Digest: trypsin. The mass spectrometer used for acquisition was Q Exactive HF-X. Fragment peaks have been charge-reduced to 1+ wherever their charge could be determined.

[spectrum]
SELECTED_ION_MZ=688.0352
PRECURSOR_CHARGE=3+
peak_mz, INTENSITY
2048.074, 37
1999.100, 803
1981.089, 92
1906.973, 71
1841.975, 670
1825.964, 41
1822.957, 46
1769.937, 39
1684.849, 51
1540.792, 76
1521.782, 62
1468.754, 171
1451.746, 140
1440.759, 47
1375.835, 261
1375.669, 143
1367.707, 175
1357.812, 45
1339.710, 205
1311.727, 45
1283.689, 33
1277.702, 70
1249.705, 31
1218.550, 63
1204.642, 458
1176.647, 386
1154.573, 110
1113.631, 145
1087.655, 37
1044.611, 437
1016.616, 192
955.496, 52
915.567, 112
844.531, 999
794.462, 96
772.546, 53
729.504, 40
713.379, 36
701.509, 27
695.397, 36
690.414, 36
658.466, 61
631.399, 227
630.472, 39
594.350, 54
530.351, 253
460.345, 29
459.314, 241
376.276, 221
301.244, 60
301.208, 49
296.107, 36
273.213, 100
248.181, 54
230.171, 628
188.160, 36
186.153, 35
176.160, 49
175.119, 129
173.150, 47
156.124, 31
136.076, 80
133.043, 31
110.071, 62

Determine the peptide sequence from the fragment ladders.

The precursor's neutral mass is 2061.084 Da, given m/z 688.0352 and charge 3+.

Here is the y series, read from the C-terminus and starting from water plus a proton (19.018):
y1 376.276: +357.258 = K(+229.16)
y3 594.350: +218.074 = a gap that could be A + M(+15.99), or M + S
y4 695.397: +101.047 = T
What is left from the last y ion to MH+: 1366.69 = a stretch that the mass alone does not identify

The b ions, taken from the N-terminus, build up from a proton (1.007):
b1 301.208: +300.201 = A with the terminal +229.16
b2 658.466: +357.258 = K(+229.16)
b3 729.504: +71.038 = A
b4 844.531: +115.027 = D
b5 915.567: +71.036 = A
b6 1044.611: +129.044 = E
b7 1204.642: +160.031 = C(+57.02)
b8 1367.707: +163.065 = Y
b9 1468.754: +101.047 = T
The gap from the last b ion to the whole peptide (MH+, less water) is 575.33, which corresponds to a stretch that the mass alone does not identify

The steps fix (+229.16)-AK(+229.16)ADAEC(+57.02)YT<218.074>K(+229.16), where a mass stands for residues that they leave open.

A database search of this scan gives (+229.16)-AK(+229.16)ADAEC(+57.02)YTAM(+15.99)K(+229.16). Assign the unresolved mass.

The gap of 218.074 is AM(+15.99), calculated 218.073.
The whole peptide comes to 2061.084 Da, against 2061.084 measured.

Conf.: secure
Assigned peaks: 376.276: y1, 594.350: y3, 695.397: y4, 301.208: b1, 658.466: b2, 729.504: b3, 844.531: b4, 915.567: b5, 1044.611: b6, 1204.642: b7, 1367.707: b8, 1468.754: b9, 459.314: y2-CH4SO, 530.351: y3-CH4SO, 631.399: y4-CH4SO, 794.462: y5-CH4SO, 1154.573: y8-CH4SO, 1521.782: b10-H2O, 273.213: a1, 630.472: a2, 701.509: a3, 1016.616: a6, 1176.647: a7, 1339.710: a8, 1440.759: a9, 133.043: immonium C(cam), 136.076: immonium Y, 230.171: intact tag